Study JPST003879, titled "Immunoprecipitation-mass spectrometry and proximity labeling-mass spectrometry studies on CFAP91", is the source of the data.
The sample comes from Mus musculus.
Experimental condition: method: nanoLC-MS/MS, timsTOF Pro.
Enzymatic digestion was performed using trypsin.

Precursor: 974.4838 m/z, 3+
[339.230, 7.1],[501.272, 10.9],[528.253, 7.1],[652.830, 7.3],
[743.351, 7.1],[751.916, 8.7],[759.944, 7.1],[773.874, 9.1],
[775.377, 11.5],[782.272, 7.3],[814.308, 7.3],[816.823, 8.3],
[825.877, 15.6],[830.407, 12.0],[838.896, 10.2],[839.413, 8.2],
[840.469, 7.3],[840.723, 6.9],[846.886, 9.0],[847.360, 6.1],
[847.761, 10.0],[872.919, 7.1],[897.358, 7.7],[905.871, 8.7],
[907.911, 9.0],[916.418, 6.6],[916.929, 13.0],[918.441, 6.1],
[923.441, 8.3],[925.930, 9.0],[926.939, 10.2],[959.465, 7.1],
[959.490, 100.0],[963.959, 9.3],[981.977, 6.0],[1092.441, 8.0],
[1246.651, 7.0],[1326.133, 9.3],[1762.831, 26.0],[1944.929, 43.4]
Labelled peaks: 501.27 [y4], 528.25 [b4], 652.83 [b11^2+], 743.35 [b6], 773.87 [b13^2+], 872.92 [b15-H2O^2+], 916.42 [b16-H2O^2+], 916.93 [b16-NH3^2+], 959.49 [y8], 981.98 [b17^2+], 1246.65 [y11], 1762.83 [b15], 1944.93 [b17-H2O]
ID: NHYLNTYEGLVELESSLPDFVTQPR [90%]
Formula: C131H197N33O43
Theoretical neutral mass: 2920.4243 Da
Precursor error: +1.8 ppm
Share of listed intensity explained: 52%
Backbone bonds with an ion: 8 of 24
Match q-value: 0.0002
From protein: Cilia- and flagella-associated protein 91 (Cfap91, Q8BRC6)
Stretches of unproven order: N1-L4, N5-T6, Y7-V11, E12-L13, S16-L17, P18-V21, T22-R25